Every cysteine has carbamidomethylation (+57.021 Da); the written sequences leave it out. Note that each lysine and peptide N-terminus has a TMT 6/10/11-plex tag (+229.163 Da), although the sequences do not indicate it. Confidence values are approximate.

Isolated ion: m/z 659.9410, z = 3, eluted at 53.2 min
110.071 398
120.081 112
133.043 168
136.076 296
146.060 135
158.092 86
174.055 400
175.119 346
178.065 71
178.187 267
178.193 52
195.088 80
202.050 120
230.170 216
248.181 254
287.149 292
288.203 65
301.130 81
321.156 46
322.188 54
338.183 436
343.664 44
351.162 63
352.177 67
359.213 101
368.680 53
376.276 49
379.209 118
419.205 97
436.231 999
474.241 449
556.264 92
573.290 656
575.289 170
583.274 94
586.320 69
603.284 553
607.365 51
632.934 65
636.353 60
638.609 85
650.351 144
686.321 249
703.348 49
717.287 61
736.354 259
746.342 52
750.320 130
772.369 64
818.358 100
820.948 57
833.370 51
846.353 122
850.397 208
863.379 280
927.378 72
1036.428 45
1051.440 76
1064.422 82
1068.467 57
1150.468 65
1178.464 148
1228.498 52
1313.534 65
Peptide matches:
#1 EDEM[+15.9949]CW[+31.9898]NYHGGFR (0.90)
Calculated mass: 1976.7984 Da
Matched intensity: 67%
Cleavages seen: 12 of 12
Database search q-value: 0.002
From protein: EGF-containing fibulin-like extracellular matrix protein 1 (EFEMP1, Q12805)
Protein positions: 346-358
Taxon: Homo sapiens
Observed mass: 1976.801 Da
Fragment annotation:
110.071 398 H immonium
120.081 112 F immonium
133.043 168 C(cam) immonium
136.076 296 Y immonium
146.060 135 n/a
158.092 86 y(1)-NH3
174.055 400 n/a
175.119 346 y(1)
178.065 71 n/a
178.187 267 n/a
178.193 52 n/a
195.088 80 int HG
202.050 120 n/a
230.170 216 whole tag
248.181 254 n/a
287.149 292 y(5)^2
288.203 65 n/a
301.130 81 int YH
321.156 46 n/a
322.188 54 y(2)
338.183 436 n/a
343.664 44 n/a
351.162 63 n/a
352.177 67 n/a
359.213 101 b(1)
368.680 53 y(6)^2
376.276 49 n/a
379.209 118 y(3)
419.205 97 y(4)-NH3
436.231 999 y(4)
474.241 449 b(2)
556.264 92 y(5)-NH3
573.290 656 y(5)
575.289 170 a(3)
583.274 94 n/a
586.320 69 n/a
603.284 553 b(3)
607.365 51 n/a
632.934 65 n/a
636.353 60 n/a
638.609 85 precursor-CH4SO^3
650.351 144 n/a
686.321 249 b(4)-CH4SO
703.348 49 n/a
717.287 61 n/a
736.354 259 y(6)
746.342 52 n/a
750.320 130 b(4)
772.369 64 n/a
818.358 100 n/a
820.948 57 n/a
833.370 51 y(7)-NH3
846.353 122 b(5)-CH4SO
850.397 208 y(7)
863.379 280 n/a
927.378 72 n/a
1036.428 45 n/a
1051.440 76 y(8)-NH3
1064.422 82 b(6)-CH4SO
1068.467 57 y(8)
1150.468 65 n/a
1178.464 148 b(7)-CH4SO
1228.498 52 y(9)
1313.534 65 n/a

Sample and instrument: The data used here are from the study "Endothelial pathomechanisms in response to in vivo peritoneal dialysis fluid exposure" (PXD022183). Species: Homo sapiens. Protease: trypsin. The instrument in this experiment was Q Exactive; ions were fragmented by HCD.